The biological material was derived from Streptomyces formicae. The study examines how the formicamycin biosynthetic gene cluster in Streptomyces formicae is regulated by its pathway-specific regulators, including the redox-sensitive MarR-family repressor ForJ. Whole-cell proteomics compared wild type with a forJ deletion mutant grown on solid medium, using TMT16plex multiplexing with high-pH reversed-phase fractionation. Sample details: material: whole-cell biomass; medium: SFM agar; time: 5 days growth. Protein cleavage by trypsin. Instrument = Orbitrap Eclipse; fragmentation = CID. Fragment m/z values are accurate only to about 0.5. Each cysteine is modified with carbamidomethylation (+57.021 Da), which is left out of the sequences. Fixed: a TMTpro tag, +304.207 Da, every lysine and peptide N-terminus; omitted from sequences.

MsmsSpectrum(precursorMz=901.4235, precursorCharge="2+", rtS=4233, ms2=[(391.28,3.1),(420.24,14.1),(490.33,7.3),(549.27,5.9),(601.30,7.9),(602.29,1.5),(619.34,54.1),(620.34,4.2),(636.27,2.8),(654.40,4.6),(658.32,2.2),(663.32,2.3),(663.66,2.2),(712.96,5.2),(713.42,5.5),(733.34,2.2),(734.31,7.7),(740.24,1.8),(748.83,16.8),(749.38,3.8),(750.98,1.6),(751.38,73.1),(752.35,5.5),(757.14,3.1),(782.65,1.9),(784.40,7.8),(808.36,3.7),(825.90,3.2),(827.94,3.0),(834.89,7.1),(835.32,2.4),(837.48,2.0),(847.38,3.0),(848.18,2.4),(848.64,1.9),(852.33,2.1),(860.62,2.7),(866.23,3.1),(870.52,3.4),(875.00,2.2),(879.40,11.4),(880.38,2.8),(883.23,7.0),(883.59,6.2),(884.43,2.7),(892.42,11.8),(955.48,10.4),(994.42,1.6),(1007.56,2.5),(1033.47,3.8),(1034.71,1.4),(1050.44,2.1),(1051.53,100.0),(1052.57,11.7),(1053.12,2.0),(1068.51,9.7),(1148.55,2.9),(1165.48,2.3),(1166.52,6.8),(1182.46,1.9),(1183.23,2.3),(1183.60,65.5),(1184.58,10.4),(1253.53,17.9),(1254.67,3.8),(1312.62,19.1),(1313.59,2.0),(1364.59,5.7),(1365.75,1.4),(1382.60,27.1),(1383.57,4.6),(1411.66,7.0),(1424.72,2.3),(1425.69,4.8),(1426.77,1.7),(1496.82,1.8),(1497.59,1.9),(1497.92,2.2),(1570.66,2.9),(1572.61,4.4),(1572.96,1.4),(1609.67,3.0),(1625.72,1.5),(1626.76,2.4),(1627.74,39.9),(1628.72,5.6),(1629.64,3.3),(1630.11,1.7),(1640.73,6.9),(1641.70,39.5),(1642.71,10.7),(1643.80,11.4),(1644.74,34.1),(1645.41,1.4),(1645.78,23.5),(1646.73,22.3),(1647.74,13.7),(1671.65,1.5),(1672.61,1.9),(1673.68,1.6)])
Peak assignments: {"y9": 1051.53, "b4": 751.38, "b8": 1183.60, "y5": 619.34, "b12": 1627.74, "y12": 1382.60, "b9": 1312.62, "y11": 1253.53, "b1": 420.24, "precursor-H2O(2+)": 892.42, "y9 iso1": 1052.57, "b6": 955.48, "b8 iso1": 1184.58, "b7": 1068.51, "y5-H2O": 601.30, "y4": 490.33, "b10": 1411.66, "y10": 1166.52, "b2": 549.27, "y12-H2O": 1364.59, "b12 iso1": 1628.72, "b4 iso1": 752.35, "y12 iso1": 1383.57, "y5 iso1": 620.34, "y11 iso1": 1254.67, "y9-H2O": 1033.47, "b5": 808.36, "y3": 391.28, "y7": 847.38, "b12-H2O": 1609.67, "y10-H2O": 1148.55, "b3": 636.27, "b8-H2O": 1165.48, "b4-H2O": 733.34, "b7-H2O": 1050.44, "b9 iso1": 1313.59, "y12-H2O iso1": 1365.75}
Call: DESDGFIDEVTDR - high, 99%
Mods: only the fixed ones | Molecular formula: C69[13C]7H117N17[15N]2O31 | Measured neutral mass: 1800.832 Da